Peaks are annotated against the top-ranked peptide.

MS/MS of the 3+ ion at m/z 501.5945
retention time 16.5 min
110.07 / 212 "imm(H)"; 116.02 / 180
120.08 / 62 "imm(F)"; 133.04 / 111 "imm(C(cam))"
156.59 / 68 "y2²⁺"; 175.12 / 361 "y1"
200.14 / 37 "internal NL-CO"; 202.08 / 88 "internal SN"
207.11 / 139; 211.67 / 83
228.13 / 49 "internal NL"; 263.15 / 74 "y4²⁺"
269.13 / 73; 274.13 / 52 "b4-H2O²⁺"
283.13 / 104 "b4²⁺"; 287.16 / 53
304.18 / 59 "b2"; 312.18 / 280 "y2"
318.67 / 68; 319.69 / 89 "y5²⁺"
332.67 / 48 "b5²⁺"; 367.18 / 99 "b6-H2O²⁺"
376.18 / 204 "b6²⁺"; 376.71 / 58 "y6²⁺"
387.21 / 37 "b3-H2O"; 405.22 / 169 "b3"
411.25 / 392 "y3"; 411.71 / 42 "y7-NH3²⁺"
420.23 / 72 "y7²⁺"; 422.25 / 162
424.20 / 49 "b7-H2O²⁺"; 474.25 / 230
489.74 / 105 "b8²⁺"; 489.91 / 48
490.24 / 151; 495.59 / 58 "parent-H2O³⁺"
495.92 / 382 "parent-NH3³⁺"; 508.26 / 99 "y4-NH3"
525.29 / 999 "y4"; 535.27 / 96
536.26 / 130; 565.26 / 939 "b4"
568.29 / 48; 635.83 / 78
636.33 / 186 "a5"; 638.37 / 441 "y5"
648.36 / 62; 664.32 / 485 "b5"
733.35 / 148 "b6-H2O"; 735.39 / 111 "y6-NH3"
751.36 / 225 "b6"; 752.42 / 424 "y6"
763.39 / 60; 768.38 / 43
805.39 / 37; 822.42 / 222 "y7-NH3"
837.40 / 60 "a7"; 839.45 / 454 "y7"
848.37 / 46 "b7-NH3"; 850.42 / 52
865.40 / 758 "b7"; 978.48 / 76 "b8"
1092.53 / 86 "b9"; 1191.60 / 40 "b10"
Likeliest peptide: RFTC(cam)VSNLNVHR
ID confidence: 0.99
Molecular formula: C63H103N23O18S | Mass error: +3.0 ppm | Explained intensity: 84% | Observed mass: 1501.762 Da

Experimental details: Organism of origin: Homo sapiens. Sample conditions: strain: U2OS; material: cells; method: Q Exactive HF; fraction: F6. Peptides were produced with trypsin as the protease. Method used for fragmentation: HCD.